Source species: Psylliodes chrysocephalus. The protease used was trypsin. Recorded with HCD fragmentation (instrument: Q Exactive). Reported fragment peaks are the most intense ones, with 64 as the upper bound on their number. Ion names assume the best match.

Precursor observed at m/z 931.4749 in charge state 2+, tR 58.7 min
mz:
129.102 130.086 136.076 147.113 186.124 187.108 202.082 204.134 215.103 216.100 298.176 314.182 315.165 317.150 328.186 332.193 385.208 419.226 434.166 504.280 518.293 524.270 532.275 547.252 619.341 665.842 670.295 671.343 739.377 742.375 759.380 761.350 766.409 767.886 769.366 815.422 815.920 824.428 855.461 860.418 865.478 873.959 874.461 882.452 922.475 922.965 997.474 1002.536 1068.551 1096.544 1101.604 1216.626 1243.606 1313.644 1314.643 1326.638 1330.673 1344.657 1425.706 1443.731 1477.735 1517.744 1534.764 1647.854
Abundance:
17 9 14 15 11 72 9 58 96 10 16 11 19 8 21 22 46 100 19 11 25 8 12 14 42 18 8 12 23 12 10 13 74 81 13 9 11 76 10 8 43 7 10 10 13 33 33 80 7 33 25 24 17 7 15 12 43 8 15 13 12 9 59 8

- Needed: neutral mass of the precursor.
  Multiplying (m/z − 1.00728) by 2 gives a neutral mass of 1860.935 Da.

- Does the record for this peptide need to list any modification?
  The answer is no.

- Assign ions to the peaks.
  147.113: y1 | 204.134: y2 | 332.193: y3 | 419.226: y4 | 518.293: y5 | 619.341: y6 | 766.409: y7 | 865.478: y8 | 1002.536: y9 | 1101.604: y10 | 1216.626: y11 | 1330.673: y12 | 665.842: y12++ | 1477.735: y13 | 739.377: y13++ | 1534.764: y14 | 767.886: y14++ | 1647.854: y15 | 824.428: y15++ | 873.959: y16++ | 215.103: b2 | 328.186: b3 | 385.208: b4 | 532.275: b5 | 761.350: b7 | 860.418: b8 | 997.474: b9 | 1096.544: b10 | 1243.606: b11 | 1344.657: b12 | 1443.731: b13 | 129.102: y1-H2O | 130.086: y1-NH3 | 186.124: y2-H2O | 314.182: y3-H2O | 315.165: y3-NH3 | 1313.644: y12-NH3 | 1517.744: y14-NH3 | 759.380: y14-NH3++ | 815.422: y15-H2O++ | 815.920: y15-NH3++ | 1326.638: b12-H2O | 1425.706: b13-H2O | 187.108: a2 | 504.280: a5 | 1068.551: a10 | 922.475: parent-H2O++ | 922.965: parent-NH3++ | 216.100: int SQ | 434.166: int GFND | 874.461: y16++ isotope

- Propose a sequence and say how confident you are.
  DVIGFNDVHVFTVSQGK (99%)
Likely interfering peptide: NSGC[Carbamidomethyl]QGGDMVLAFDYVK, charge 2, m/z 930.92; its peaks: 202.082: b2 | 524.270: y4 | 671.343: y5 | 742.375: y6 | 855.461: y7 | 1314.643: y12